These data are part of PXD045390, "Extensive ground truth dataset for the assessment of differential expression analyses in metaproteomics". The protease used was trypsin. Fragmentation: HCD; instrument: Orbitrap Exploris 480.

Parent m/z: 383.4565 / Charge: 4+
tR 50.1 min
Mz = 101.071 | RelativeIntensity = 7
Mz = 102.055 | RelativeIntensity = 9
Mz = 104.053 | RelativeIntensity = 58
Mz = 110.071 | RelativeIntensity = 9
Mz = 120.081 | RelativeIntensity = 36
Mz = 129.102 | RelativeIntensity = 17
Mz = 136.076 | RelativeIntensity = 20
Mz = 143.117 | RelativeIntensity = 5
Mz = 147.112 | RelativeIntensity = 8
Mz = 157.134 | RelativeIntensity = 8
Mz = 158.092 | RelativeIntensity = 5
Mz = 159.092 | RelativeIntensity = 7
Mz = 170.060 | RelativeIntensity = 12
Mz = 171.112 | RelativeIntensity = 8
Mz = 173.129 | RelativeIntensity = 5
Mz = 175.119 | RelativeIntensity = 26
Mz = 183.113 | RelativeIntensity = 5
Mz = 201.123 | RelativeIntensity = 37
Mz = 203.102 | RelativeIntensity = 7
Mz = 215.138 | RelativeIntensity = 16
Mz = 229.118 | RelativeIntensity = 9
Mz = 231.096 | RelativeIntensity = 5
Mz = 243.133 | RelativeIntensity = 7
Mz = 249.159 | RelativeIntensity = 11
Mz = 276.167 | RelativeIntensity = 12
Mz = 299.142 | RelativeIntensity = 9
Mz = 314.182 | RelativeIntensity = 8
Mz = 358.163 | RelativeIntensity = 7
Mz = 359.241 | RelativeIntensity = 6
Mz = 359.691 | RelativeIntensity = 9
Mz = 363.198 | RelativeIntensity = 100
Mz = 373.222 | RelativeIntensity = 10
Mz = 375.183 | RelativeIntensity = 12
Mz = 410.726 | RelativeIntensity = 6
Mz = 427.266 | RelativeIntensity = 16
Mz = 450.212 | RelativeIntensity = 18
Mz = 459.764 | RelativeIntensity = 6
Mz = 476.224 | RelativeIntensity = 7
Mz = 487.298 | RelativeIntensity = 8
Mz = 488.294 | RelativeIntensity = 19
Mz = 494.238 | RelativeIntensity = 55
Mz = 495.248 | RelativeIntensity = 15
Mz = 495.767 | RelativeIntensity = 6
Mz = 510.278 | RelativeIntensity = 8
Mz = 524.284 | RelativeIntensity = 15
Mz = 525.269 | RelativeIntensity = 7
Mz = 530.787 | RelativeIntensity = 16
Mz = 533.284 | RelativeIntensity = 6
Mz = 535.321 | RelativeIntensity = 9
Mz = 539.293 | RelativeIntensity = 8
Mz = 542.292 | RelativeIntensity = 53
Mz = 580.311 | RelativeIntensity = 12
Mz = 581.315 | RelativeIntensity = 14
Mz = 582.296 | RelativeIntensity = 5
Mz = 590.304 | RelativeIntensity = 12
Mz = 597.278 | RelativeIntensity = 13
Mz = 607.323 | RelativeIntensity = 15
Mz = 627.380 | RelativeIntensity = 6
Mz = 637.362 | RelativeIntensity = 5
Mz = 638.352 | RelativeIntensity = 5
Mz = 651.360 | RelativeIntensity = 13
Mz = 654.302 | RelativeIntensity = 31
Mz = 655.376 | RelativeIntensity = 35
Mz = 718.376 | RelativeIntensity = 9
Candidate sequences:
1) LEDIAGTIHAHPTR, 99%
Molecular formula: C66H107N21O21 | Monoisotopic mass: 1529.7950 Da | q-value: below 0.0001 | Observed mass: 1529.797 Da
Ion assignments: 175.119 y1+, 276.167 y2+, 373.222 y3+, 510.278 y4+, 581.315 y5+, 718.376 y6+, 359.691 y6++, 530.787 y10++, 243.133 b2+, 358.163 b3+, 542.292 b5+, 158.092 y1-NH3+, 215.138 a2+, 102.055 E immonium, 110.071 H immonium